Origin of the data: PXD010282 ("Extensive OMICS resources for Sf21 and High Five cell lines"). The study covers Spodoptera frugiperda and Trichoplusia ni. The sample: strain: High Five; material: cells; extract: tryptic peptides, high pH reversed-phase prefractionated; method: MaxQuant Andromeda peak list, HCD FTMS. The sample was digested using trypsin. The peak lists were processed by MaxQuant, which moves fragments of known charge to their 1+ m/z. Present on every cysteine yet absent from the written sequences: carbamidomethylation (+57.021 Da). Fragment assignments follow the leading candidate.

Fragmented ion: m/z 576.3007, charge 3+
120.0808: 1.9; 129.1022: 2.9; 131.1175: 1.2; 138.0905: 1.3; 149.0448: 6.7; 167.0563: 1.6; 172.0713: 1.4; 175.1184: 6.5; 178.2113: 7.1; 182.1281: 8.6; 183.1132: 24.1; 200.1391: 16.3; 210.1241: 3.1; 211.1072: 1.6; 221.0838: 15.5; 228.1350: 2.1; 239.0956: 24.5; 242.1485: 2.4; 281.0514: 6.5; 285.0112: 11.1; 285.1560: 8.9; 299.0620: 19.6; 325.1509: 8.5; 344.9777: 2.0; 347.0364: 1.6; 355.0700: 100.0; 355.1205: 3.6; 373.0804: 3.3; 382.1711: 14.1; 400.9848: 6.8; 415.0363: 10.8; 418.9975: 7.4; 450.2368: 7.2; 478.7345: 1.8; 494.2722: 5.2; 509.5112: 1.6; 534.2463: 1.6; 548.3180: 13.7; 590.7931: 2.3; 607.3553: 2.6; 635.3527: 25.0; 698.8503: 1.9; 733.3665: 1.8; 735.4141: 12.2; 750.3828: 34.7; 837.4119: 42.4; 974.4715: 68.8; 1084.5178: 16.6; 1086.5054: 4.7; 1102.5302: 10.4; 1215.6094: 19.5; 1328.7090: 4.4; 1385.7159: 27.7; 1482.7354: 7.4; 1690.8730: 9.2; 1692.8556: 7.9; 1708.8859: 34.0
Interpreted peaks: y1 175.12; y4 548.32; y5 635.35; y6 750.38; y7 837.41; y8 974.47; y9 1102.53; y10 1215.61; y11 1328.71; y12 1385.72; b2 228.14; y8-H2O++ 478.73; y9-H2O 1084.52; y13-NH3 1482.74; b2-H2O 210.12; b2-NH3 211.11; b3-NH3 325.15; b4-NH3 382.17; b5-H2O 494.27; b6-H2O 607.36; b7-H2O 735.41; a2 200.14; int NG 172.07; int LQ 242.15; int NGL 285.16
Ranked matches: {"QVNGLLQHSDSPYIR": "confident, 99%"}
Formula: C75H119N23O24; Monoisotopic mass: 1725.8798 Da; Precursor error: +0.3 ppm; Explained intensity: 51%; Cleavages seen: 11 of 14; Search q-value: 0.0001; Neutral mass: 1725.880 Da